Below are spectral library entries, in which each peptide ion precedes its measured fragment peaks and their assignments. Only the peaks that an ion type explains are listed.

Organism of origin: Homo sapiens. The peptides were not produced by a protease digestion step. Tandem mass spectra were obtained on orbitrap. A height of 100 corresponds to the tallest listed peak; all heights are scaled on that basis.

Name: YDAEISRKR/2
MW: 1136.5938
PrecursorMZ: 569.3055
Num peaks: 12
136.0761 3 immonium Y
175.1193 5 y1
279.0981 2 b2
560.3002 2 p-18(2+)
642.4047 1 y5-17
659.4305 3 y5
842.4848 4 y7-17
859.5142 27 y7
957.5077 2 y8-17
963.4879 5 b8
974.5442 1 y8
1137.6060 100 p
Match probability: 99%

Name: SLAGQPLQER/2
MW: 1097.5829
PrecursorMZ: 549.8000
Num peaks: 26
84.0436 2 immonium E-18
86.0973 8 immonium L/I
101.0715 10 immonium Q
129.0660 6 int AG
173.1288 51 a2
175.1194 9 y1
183.1128 2 b2-18
185.1282 2 int LA
186.0876 3 int GQ
201.1235 39 b2
257.1251 8 int AGQ
272.1605 8 b3
304.1614 3 y2
321.6820 4 y5(2+)
329.1833 2 b4
432.2220 4 y3
457.2423 2 b5
545.3053 2 y4
625.3316 4 y5-17
642.3578 100 y5
753.3865 3 y6-17
770.4186 7 y6
810.4091 3 y7-17
827.4345 38 y7
881.4507 2 y8-17
898.4760 51 y8
Match probability: 99%

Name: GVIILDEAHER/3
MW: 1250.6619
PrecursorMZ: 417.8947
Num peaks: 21
102.0556 2 immonium E
110.0716 3 immonium H
129.1027 61 a2
157.0972 15 b2
175.1196 12 y1
199.1809 51 int II-28
201.1239 4 int LD-28
221.1143 2 y3(2+)
227.1759 16 int II
229.1187 6 int LD
270.1818 4 b3
304.1622 5 y2
321.1536 4 y5(2+)
358.1597 2 int LDE
441.2209 10 y3
512.2584 17 y4
623.2891 9 y5-18
641.3010 28 y5
756.3271 77 y6
869.4121 100 y7
982.4965 20 y8
Match probability: 99%